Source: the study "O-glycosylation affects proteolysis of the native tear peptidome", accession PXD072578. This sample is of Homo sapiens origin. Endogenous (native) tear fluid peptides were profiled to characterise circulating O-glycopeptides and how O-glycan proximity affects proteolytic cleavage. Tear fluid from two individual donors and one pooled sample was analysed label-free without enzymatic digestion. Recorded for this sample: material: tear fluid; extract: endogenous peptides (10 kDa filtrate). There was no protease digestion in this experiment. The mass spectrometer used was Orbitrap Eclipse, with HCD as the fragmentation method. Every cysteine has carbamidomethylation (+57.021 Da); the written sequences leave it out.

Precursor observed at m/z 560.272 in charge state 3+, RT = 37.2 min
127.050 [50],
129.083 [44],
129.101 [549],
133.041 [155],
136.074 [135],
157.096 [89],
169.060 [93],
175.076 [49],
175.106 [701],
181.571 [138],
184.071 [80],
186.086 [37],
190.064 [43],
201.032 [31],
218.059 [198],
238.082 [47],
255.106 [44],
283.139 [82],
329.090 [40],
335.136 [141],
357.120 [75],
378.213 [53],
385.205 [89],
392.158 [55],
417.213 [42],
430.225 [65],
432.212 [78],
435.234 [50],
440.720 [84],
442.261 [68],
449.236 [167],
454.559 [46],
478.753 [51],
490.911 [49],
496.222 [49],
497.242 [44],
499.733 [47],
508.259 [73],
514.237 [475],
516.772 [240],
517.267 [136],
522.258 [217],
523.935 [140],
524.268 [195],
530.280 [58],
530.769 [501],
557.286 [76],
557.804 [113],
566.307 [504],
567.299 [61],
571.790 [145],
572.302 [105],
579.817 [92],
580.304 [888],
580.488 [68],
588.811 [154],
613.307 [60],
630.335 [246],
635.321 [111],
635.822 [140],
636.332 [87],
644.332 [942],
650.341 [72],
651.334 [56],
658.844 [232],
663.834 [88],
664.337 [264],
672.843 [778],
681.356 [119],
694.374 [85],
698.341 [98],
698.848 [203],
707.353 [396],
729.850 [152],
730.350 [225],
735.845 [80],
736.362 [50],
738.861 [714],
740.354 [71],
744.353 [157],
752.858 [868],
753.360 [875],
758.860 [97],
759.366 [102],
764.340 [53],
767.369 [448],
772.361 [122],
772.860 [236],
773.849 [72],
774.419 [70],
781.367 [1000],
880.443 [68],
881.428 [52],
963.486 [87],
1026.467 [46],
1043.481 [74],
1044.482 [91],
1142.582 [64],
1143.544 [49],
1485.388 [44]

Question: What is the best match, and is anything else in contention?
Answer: QNRDVRQYVQGCGV
How sure: 99%

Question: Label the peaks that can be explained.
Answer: 133.041 (Imm-C(cam)), 136.074 (Imm-Y), 157.096 (y2-H2O), 175.106 (y2), 186.086 (int(QG)), 190.064 (int(GC-CO)), 218.059 (int(GC)), 335.136 (y3), 385.205 (b6^2), 392.158 (y4), 440.720 (b7-NH3^2), 449.236 (b7^2), 496.222 (b4-H2O), 514.237 (b4), 522.258 (b8-NH3^2), 530.769 (b8^2), 571.790 (b9-NH3^2), 580.304 (b9^2), 613.307 (b5), 635.321 (b10-H2O^2), 635.822 (b10-NH3^2), 644.332 (b10^2), 663.834 (b11-H2O^2), 664.337 (b11-NH3^2), 672.843 (b11^2), 744.353 (b12-NH3^2), 752.858 (b12^2), 753.360 (b12^2 isotope), 767.369 (y13-NH3^2), 772.361 (b13-H2O^2), 772.860 (b13-NH3^2), 781.367 (b13^2), 880.443 (b7-NH3), 1142.582 (b9-NH3)

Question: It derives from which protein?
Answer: Lysozyme C (LYZ, P61626), residues 135 to 148.

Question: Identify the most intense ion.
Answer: The ion b13^2 gives the peak at m/z 781.367; it corresponds to the first 13 residues (QNRDVRQYVQGCG), charge 2+.

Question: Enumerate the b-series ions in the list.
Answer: b4, b5, b6, b7, b8, b9, b10, b11, b12 and b13.

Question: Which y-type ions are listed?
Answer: y2, y3 and y4.